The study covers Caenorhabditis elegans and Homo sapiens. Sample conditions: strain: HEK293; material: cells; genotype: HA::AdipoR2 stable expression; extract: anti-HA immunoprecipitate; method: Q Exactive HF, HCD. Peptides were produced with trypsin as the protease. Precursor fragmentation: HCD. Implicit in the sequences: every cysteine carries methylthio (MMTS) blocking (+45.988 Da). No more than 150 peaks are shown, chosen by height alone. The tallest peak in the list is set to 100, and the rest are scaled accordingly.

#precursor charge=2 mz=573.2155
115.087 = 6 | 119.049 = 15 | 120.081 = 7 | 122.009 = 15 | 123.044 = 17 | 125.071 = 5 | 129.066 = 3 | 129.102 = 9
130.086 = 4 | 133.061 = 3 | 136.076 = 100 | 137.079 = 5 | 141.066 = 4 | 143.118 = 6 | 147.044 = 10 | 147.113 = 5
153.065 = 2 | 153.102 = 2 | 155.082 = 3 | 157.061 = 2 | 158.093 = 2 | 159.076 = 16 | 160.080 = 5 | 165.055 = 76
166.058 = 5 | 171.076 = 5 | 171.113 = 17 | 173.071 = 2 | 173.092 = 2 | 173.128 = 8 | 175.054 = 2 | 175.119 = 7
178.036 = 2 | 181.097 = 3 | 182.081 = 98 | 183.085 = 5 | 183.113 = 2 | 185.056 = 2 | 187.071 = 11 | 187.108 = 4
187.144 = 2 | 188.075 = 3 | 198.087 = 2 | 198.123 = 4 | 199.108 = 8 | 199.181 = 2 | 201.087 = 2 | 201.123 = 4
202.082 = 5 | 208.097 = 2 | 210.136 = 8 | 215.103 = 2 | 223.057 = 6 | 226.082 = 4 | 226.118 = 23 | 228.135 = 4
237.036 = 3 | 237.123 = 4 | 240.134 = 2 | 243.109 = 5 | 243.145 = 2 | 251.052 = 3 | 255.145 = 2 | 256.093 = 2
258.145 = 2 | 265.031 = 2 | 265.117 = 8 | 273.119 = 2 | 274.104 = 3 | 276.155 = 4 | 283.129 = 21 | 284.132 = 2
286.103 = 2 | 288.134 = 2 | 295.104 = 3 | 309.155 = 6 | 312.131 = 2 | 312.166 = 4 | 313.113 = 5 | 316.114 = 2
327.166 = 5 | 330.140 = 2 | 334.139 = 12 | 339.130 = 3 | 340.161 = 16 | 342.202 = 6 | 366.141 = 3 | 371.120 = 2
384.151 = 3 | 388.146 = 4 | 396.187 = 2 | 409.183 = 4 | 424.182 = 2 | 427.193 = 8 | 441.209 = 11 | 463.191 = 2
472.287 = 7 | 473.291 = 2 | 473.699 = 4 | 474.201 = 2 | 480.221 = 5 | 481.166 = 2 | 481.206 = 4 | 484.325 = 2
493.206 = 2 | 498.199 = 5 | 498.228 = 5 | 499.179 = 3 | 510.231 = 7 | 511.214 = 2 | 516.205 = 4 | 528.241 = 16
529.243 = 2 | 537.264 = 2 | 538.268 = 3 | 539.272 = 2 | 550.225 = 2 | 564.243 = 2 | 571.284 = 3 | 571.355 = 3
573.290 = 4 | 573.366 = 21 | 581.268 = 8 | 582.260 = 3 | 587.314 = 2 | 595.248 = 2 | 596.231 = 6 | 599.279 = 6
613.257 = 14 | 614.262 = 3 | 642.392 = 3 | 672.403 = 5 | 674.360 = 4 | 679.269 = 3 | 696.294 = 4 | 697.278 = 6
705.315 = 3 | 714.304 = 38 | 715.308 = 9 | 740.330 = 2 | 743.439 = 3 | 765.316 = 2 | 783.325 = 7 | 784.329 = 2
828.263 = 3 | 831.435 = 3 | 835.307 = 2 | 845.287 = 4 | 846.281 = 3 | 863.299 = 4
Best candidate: TPQNSADCTY
Confidence: secure
Modified residues: only the fixed ones | Molecular formula: C45H68N12O19S2 | Matched intensity: 54% | Backbone bonds with an ion: 8 of 9 | Residues whose order the peaks leave open: T1-P2
Peak labels:
- immonium Y, 136.076
- y1, 182.081
- b7, 714.304
- int. PQ, 226.118
- y2, 283.129
- a2, 171.113
- int. PQN, 340.161
- int. SA, 159.076
- b5, 528.241
- int. PQNSAD, 613.257
- b4, 441.209
- int. AD, 187.071
- b7+i, 715.308
- b6-H2O, 581.268
- int. PQNS, 427.193
- b2, 199.108
- y2-H2O, 265.117
- b5-H2O, 510.231
- b6, 599.279
- int. CT-CO, 223.057
- b3-H2O, 309.155
- b7-NH3, 697.278
- int. SA+i, 160.080
- int. NS, 202.082
- immonium Y+i, 137.079
- int. PQNSA, 498.228
- y1+i, 183.085
- b3, 327.166
- int. QN, 243.109
- b7-H2O, 696.294
- b8, 863.299
- int. NSAD, 388.146
- b8-H2O, 845.287
- int. PQ-CO, 198.123
- int. SA-H2O, 141.066
- int. SAD, 274.104
- int. CT, 251.052
- a6, 571.284
- b2-H2O, 181.097
- int. PQNSAD+i, 614.262
- int. AD+i, 188.075
- int. DC-CO, 237.036
- b5+i, 529.243
- int. QNS, 330.140
- a8, 835.307
- int. DC, 265.031
- b4-NH3, 424.182
- y2+i, 284.132
- b5-NH3, 511.214
- int. NSA, 273.119
- int. QNS-H2O, 312.131
- int. SAD-H2O, 256.093